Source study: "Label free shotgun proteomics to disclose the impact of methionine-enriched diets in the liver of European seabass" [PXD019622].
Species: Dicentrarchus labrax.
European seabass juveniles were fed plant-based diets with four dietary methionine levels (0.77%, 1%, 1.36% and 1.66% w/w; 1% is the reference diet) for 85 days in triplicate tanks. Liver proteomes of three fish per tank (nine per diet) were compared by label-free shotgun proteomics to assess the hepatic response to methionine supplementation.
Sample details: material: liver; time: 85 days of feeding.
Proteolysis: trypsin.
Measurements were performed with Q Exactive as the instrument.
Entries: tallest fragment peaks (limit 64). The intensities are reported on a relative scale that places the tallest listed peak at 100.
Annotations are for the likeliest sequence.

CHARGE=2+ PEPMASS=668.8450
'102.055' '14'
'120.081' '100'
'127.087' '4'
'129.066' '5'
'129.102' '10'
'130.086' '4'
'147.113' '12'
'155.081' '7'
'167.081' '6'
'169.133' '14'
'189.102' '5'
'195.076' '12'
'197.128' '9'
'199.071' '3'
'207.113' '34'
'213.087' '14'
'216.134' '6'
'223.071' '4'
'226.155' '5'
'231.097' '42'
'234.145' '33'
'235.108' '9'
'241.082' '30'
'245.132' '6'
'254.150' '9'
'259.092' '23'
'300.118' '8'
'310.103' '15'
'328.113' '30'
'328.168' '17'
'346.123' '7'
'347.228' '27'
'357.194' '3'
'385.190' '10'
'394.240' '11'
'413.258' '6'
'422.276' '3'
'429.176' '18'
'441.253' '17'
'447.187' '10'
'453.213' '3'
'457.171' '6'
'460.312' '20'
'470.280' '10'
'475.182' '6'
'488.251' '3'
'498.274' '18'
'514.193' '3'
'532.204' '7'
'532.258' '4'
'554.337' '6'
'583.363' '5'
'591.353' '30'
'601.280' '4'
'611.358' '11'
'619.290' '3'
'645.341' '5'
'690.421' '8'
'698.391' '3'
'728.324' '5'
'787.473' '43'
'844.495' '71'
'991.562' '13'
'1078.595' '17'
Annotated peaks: 147.113 = y_1+; 234.145 = y_2+; 347.228 = y_3+; 460.312 = y_4+; 591.353 = y_5+; 690.421 = y_6+; 787.473 = y_7+; 394.240 = y_7++; 844.495 = y_8+; 991.562 = y_9+; 1078.595 = y_10+; 259.092 = b_2+; 346.123 = b_3+; 129.102 = y_1-H2O+; 130.086 = y_1-NH3+; 216.134 = y_2-H2O+; 241.082 = b_2-H2O+; 328.113 = b_3-H2O+; 475.182 = b_4-H2O+; 532.204 = b_5-H2O+; 728.324 = b_7-H2O+; 102.055 = a_1+; 231.097 = a_2+; 127.087 = int(GP-CO); 155.081 = int(GP); 169.133 = int(PV-CO); 197.128 = int(PV); 207.113 = int(SF-CO); 235.108 = int(SF); 245.132 = int(MI); 254.150 = int(GPV); 328.168 = int(PVM); 385.190 = int(GPVM); 441.253 = int(PVMI); 554.337 = int(PVMII); 120.081 = Imm-F
Best candidate: EESFGPVMIISK
Probability: 0.99
Lower-ranked matches: nothing close
Chemical formula: C60H97N13O19S | Share of listed intensity explained: 78% | Bond coverage: 10 of 11 | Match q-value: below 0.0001 | From protein: formyltetrahydrofolate dehydrogenase (aldh1l1, A0A8C4HCS5) | Measured neutral mass: 1335.675 Da